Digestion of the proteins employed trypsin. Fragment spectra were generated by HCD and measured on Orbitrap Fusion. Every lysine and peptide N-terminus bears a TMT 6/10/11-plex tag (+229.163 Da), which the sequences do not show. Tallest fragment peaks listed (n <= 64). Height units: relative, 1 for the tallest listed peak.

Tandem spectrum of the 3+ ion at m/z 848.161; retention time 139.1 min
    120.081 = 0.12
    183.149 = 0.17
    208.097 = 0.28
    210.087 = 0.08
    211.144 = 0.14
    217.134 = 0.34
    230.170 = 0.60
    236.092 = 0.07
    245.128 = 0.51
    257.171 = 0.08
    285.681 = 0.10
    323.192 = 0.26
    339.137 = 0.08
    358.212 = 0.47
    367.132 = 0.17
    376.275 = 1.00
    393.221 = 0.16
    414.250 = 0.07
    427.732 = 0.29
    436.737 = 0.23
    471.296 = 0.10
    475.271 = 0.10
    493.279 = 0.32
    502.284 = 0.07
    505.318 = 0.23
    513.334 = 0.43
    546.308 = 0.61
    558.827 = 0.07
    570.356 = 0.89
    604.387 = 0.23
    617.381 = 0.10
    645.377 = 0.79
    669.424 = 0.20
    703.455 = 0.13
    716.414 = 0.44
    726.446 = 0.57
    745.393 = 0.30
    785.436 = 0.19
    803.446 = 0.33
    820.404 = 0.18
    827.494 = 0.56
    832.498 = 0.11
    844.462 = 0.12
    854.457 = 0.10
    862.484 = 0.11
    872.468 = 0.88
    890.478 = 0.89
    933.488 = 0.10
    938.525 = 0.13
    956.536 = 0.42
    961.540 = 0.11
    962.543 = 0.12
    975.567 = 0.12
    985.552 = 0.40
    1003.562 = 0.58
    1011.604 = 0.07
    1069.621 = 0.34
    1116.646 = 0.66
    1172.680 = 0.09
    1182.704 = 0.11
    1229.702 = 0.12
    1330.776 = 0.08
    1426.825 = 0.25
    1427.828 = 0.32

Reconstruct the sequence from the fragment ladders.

The precursor sits at m/z 848.161 with charge 3+, so the neutral mass is 2541.461 Da.

The y series goes from the C-terminus, and its starting value is water plus a proton (19.018):
y1 376.275: +357.257 = K(+229.16)
y2 513.334: +137.059 = H
y3 570.356: +57.022 = G
y4 669.424: +99.068 = V
y5 726.446: +57.022 = G
y6 827.494: +101.048 = T
y7 956.536: +129.042 = E
y8 1069.621: +113.085 = L/I
y9 1182.704: +113.083 = L/I
y11 1426.825: +244.121 = a gap that could be F + P, or L/I + M
From: last y ion; to: whole peptide (MH+); difference: 1115.64 = a gap, left open

b ladder, read from the N-terminal end, beginning with a proton (1.007):
b? 475.271: +474.264 = a gap that could be M + N, after taking off the terminal +229.16
b? 546.308: +71.037 = A
b? 645.377: +99.069 = V
b? 716.414: +71.037 = A
b? 803.446: +87.032 = S
b? 890.478: +87.032 = S
b? 1003.562: +113.084 = L/I
b? 1116.646: +113.084 = L/I

Reading, N- to C-terminus: <gap 474.264>AVASSLL<gap 244.121>LLETGVGHK (unresolved stretches are given as masses). Any L could be I.

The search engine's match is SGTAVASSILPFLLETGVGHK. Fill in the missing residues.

- (tmt)-SGT: calculated 474.264, observed 474.264
- PF: calculated 244.121, observed 244.121
Total: 2541.457 Da calculated, 2541.461 Da from the precursor.

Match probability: 99%
Peak annotations: {"376.275": "y1", "570.356": "y3", "890.478": "b8", "872.468": "b8-H2O", "645.377": "b5", "1116.646": "b10", "546.308": "b4", "230.170": "intact tag", "1003.562": "b9", "726.446": "y5", "827.494": "y6", "245.128": "int PF", "358.212": "int LPF", "716.414": "b6", "513.334": "y2", "956.536": "y7", "985.552": "b9-H2O", "1069.621": "y8", "217.134": "int PF-CO", "803.446": "b7", "1427.828": "y11 iso1", "1426.825": "y11", "669.424": "y4", "785.436": "b7-H2O", "183.149": "int LP-CO", "211.144": "int LP", "938.525": "y7-H2O", "120.081": "imm(F)", "975.567": "a9", "1182.704": "y9", "862.484": "a8", "617.381": "a5", "475.271": "b3", "471.296": "int ILPF", "285.681": "y3^2+", "257.171": "y2^2+", "414.250": "y6^2+"}